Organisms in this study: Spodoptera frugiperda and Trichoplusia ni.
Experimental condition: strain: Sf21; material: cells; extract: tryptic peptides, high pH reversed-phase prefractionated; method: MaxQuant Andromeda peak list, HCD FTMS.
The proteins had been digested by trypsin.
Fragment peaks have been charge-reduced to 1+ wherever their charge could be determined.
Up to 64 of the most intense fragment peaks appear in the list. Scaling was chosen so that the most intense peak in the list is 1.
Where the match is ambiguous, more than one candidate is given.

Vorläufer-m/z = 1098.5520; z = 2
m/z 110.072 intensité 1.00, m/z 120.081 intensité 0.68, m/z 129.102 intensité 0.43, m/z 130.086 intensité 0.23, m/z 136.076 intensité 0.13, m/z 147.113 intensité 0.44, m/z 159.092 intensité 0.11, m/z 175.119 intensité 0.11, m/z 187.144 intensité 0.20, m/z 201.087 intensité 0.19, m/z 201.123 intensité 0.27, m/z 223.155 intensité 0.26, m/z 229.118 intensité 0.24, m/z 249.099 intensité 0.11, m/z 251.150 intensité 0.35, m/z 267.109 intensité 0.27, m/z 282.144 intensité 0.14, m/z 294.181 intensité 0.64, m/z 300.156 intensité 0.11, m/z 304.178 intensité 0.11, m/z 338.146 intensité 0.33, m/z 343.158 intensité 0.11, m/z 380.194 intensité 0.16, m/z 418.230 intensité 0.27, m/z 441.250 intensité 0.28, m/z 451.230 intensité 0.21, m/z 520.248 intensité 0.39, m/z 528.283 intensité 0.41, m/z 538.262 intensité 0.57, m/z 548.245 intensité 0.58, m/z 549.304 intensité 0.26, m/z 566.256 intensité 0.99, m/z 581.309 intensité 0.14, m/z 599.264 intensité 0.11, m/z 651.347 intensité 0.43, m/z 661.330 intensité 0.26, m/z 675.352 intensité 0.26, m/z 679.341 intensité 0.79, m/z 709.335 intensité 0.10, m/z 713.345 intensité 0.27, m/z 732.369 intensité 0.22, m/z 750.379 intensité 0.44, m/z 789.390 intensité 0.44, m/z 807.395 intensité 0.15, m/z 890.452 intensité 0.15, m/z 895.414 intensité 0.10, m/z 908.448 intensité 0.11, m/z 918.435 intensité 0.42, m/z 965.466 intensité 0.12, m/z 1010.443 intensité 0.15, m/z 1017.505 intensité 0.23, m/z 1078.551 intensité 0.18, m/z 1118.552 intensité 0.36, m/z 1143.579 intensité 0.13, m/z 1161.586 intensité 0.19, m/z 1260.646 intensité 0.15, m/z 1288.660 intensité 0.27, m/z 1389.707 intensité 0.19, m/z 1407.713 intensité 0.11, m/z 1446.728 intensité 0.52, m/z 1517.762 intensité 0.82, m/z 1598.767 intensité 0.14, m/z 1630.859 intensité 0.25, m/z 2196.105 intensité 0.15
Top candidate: EVAEHLAGTGLTVENFSFFK 99%
Chemical formula: C101H150N24O31
Backbone bonds with an ion: 17 of 19
Measured neutral mass: 2195.089 Da
Order taken from the database: E1-V2, E4-H5
Fragment assignments: Imm-H 110.072 | Imm-F 120.081 | y1-18 129.102 | y1-17 130.086 | y1 147.113 | internal AE 201.087 | a2 201.123 | internal HL-28 223.155 | b2 229.118 | internal EH-18 249.099 | internal HL 251.150 | internal EH 267.109 | b3-18 282.144 | y2 294.181 | b3 300.156 | internal AEH 338.146 | internal EHL 380.194 | y3 441.250 | internal AEHL 451.230 | y4 528.283 | a5 538.262 | b5-18 548.245 | b5 566.256 | a6 651.347 | b6-18 661.330 | y5 675.352 | b6 679.341 | b7-18 732.369 | b7 750.379 | y6 789.390 | b8 807.395 | b9 908.448 | y7 918.435 | b10 965.466 | y8 1017.505 | b11 1078.551 | y9 1118.552 | b12-18 1161.586 | y11 1288.660 | y12 1389.707 | b14 1407.713 | y13 1446.728 | y14 1517.762 | y15 1630.859 | precursor 2196.105